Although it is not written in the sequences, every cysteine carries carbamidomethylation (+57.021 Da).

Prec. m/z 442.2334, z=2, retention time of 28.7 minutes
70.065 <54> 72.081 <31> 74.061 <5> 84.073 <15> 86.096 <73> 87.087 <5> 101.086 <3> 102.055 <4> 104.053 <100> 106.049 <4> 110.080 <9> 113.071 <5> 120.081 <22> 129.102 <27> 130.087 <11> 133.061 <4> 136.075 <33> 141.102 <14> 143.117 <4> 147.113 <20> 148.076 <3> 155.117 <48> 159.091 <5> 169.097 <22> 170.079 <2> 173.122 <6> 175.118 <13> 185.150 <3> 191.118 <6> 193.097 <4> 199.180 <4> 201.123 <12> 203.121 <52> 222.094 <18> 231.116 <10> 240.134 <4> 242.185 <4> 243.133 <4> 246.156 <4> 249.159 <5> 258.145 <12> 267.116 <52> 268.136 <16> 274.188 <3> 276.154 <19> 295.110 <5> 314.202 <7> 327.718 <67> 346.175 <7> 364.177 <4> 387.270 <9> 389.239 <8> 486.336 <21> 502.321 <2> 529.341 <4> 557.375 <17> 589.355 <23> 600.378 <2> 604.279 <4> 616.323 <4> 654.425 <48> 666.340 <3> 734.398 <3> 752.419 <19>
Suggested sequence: MYSLIEK
Estimated confidence: secure
Explained intensity: 40%; Bond coverage: 6 of 6; Observed mass: 882.452 Da; Order not shown by the fragments: none
Annotated peaks: 86.096 immonium L/I, 102.055 immonium E, 104.053 immonium M, 129.102 y1-H2O, 130.087 y1-NH3, 136.075 immonium Y, 147.113 y1, 258.145 y2-H2O, 267.116 a2, 276.154 y2, 295.110 b2, 389.239 y3, 502.321 y4, 589.355 y5, 734.398 y6-H2O, 752.419 y6
Probably co-isolated: VMPAVIVR, 2+, precursor 442.77. Ions: 175.118 y1, 231.116 b2, 274.188 y2, 387.270 y3, 486.336 y4, 557.375 y5, 654.425 y6

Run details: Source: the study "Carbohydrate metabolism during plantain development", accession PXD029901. Origin (species): Musa AAB Group. The sample: material: fruit pulp; extract: phenol extraction, ammonium acetate precipitation, tryptic digest. Digestion enzyme: trypsin. Mass spectrometer used: Q Exactive.